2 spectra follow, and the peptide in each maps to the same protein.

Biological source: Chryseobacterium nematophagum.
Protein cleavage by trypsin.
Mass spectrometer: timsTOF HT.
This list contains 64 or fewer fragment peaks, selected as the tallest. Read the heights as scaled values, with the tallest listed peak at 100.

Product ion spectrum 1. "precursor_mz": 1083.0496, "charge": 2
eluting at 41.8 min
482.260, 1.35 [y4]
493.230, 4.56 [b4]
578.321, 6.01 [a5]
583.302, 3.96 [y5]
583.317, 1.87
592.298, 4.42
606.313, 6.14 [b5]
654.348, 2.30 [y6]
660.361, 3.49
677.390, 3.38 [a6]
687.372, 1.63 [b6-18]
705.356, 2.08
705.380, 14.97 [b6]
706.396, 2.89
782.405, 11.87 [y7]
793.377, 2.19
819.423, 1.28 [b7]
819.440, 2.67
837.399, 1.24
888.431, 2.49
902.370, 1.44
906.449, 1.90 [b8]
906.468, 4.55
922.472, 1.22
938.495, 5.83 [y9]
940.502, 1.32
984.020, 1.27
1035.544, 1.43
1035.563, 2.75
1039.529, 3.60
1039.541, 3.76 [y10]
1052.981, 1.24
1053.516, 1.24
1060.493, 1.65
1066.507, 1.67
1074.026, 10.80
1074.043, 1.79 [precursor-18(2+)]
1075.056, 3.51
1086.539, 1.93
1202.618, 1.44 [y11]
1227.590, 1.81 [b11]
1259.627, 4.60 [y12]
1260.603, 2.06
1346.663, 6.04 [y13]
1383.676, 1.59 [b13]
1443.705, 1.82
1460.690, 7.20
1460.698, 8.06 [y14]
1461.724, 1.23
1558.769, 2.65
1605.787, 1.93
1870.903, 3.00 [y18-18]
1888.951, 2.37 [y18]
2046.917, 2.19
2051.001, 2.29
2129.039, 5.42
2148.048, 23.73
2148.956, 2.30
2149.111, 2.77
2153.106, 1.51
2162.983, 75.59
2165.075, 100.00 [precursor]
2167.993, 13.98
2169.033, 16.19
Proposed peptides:
#1 IYTDLVNSGYTGVQATYTAK	confident, 99%

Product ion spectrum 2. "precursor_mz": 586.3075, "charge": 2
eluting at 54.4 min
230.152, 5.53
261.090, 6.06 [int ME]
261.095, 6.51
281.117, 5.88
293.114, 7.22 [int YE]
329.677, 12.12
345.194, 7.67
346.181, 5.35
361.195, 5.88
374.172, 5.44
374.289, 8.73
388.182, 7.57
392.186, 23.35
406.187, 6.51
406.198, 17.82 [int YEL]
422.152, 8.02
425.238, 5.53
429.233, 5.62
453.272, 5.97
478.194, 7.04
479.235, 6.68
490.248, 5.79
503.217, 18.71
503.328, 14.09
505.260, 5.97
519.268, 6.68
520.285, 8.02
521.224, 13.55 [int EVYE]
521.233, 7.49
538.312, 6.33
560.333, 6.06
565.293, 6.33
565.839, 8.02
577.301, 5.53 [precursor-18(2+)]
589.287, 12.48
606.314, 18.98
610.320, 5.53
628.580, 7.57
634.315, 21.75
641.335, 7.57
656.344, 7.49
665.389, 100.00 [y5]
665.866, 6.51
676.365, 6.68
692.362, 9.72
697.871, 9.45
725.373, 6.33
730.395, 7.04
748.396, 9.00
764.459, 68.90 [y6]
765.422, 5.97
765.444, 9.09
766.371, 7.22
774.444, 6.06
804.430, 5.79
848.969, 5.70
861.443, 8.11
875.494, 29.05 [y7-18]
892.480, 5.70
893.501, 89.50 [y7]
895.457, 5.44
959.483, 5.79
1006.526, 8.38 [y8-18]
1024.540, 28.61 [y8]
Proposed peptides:
#1 FMEVYELLK	confident, 99%

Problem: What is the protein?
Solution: Uncharacterized protein (D1632_11715, A0A3M7L8K2).

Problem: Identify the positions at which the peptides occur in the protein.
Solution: FMEVYELLK (50-58), IYTDLVNSGYTGVQATYTAK (87-106).

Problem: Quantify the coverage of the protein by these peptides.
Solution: They account for 29 of the protein's 343 residues (8%).